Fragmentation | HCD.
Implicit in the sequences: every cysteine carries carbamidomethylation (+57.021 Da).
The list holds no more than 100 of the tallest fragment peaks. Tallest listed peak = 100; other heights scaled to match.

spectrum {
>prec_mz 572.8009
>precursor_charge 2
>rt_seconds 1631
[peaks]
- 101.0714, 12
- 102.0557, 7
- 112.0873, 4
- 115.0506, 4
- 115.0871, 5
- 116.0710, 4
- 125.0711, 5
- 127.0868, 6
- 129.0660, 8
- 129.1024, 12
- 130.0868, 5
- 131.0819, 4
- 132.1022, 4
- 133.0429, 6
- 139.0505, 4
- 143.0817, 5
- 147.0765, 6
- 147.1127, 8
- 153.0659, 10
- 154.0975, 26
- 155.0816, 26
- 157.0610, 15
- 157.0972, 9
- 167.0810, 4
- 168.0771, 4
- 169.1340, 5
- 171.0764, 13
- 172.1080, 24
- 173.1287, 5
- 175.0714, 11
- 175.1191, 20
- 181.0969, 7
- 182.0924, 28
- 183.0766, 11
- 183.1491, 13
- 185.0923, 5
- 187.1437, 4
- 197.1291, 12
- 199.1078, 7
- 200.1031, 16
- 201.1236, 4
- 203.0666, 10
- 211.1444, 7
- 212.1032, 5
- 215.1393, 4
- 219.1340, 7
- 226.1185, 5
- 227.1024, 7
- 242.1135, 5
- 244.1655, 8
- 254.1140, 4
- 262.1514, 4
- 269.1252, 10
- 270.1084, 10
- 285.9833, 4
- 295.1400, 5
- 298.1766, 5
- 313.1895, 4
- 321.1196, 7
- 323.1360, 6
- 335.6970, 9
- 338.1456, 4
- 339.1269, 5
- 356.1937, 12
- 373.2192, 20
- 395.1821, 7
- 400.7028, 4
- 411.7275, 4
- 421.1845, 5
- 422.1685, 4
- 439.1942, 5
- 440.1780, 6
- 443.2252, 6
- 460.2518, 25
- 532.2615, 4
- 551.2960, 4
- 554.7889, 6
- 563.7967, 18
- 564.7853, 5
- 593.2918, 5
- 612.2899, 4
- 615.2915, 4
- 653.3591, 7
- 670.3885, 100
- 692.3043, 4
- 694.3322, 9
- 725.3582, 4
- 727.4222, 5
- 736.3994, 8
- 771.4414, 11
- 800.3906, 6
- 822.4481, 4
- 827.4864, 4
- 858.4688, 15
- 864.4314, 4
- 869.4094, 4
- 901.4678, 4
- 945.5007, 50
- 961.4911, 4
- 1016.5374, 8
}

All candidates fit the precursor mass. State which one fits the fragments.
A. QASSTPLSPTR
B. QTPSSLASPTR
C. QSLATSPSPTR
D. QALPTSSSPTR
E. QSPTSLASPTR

(A)

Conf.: confident
Matched peaks: {"175.1191": "y1+", "373.2192": "y3+", "460.2518": "y4+", "670.3885": "y6+", "335.6970": "y6++", "771.4414": "y7+", "858.4688": "y8+", "945.5007": "y9+", "1016.5374": "y10+", "200.1031": "b2+", "356.1937": "y3-NH3+", "443.2252": "y4-NH3+", "653.3591": "y6-NH3+", "182.0924": "b2-H2O+", "183.0766": "b2-NH3+", "269.1252": "b3-H2O+", "270.1084": "b3-NH3+", "101.0714": "a1+", "172.1080": "a2+", "563.7967": "parent-H2O++", "147.0765": "SS-CO internal", "157.0610": "SS-H2O internal", "157.0972": "SP-CO internal", "167.0810": "SP-H2O internal", "173.1287": "LS-CO internal", "175.0714": "SS internal", "181.0969": "TP-H2O internal", "183.1491": "PL-CO internal", "185.0923": "SP internal", "199.1078": "TP internal", "201.1236": "LS internal", "211.1444": "PL internal", "298.1766": "PLS internal", "112.0873": "imm(R-NH3)"}